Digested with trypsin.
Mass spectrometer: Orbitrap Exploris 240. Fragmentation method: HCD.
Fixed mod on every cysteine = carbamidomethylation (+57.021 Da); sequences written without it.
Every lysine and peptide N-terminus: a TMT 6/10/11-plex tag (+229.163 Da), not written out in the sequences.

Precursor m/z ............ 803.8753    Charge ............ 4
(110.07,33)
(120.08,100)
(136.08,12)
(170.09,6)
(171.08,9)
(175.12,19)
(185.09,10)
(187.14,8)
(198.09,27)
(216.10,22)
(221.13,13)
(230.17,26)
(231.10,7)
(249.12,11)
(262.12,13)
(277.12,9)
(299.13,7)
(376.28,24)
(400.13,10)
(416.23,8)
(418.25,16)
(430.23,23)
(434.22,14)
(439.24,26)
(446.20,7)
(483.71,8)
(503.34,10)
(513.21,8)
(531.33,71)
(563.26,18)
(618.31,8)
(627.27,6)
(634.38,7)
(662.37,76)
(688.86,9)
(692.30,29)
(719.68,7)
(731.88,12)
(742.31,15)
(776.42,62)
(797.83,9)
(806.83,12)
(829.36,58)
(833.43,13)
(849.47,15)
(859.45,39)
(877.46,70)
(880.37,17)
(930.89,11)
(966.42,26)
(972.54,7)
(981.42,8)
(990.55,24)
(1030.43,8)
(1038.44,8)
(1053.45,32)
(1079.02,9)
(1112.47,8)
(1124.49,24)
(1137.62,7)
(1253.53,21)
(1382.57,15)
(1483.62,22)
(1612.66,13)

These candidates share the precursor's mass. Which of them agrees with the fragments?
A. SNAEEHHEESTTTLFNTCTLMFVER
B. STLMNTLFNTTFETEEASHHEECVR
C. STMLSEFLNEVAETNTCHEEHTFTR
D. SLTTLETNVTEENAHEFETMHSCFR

Option B: STLMNTLFNTTFETEEASHHEECVR.

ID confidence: near certain
Assignments:
mz,ion
110.07,imm(H)
120.08,imm(F)
175.12,y1
198.09,int(NT-H2O)
216.10,int(NT)
221.13,int(TF-CO)
230.17,whole tag
231.10,int(ET)
249.12,int(TF)
262.12,int(FN)
277.12,int(FE)
418.25,b2
434.22,y3
483.71,y7^2
503.34,a3
531.33,b3
563.26,y4
627.27,y10^2
634.38,a4
662.37,b4
692.30,y5
742.31,y12^2
776.42,b5
797.83,y13-H2O^2
806.83,y13^2
829.36,y6
849.47,a6
859.45,b6-H2O
877.46,b6
880.37,y14^2
930.89,y15^2
966.42,y7
972.54,b7-H2O
981.42,y16^2
990.55,b7
1038.44,y17^2
1053.45,y8
1124.49,y9
1137.62,b8
1253.53,y10
1382.57,y11
1483.62,y12
1612.66,y13